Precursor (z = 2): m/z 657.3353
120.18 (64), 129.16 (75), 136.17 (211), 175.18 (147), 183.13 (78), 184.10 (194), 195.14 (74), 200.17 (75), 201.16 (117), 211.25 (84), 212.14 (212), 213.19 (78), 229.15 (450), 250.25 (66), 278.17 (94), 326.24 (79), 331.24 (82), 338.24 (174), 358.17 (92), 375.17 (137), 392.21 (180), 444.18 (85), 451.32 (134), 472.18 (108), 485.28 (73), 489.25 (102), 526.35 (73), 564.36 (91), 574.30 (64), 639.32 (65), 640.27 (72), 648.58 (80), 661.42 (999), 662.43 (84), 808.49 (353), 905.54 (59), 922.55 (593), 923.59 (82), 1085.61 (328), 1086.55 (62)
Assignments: 175.18 y1 | 338.24 y2 | 451.32 y3 | 564.36 y4 | 661.42 y5 | 331.24 y5++ | 808.49 y6 | 922.55 y7 | 1085.61 y8 | 229.15 b2 | 392.21 b3 | 905.54 y7-NH3 | 211.25 b2-H2O | 212.14 b2-NH3 | 375.17 b3-NH3 | 489.25 b4-NH3 | 201.16 a2 | 648.58 p-H2O++ | 120.18 immonium F | 136.17 immonium Y | 662.43 y5 iso1 | 923.59 y7 iso1 | 1086.55 y8 iso1
Shortlist:
#1 NNYNFPIIYR (99%)
PTMs: none
Elemental formula: C62H88N16O16
Calculated monoisotopic mass: 1312.6564 Da
Mass error: -0.3 ppm
Matched intensity: 77%
Bonds covered: 8 of 9
Order taken from the database: none

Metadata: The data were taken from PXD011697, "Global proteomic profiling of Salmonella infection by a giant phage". The sample: organism: Salmonella enterica serovar Typhimurium; material: cells; medium: M9CA medium with glucose. The digestion used trypsin. Note that the instrument was Orbitrap Fusion Lumos. Expect fragment mass errors of up to 0.5 m/z.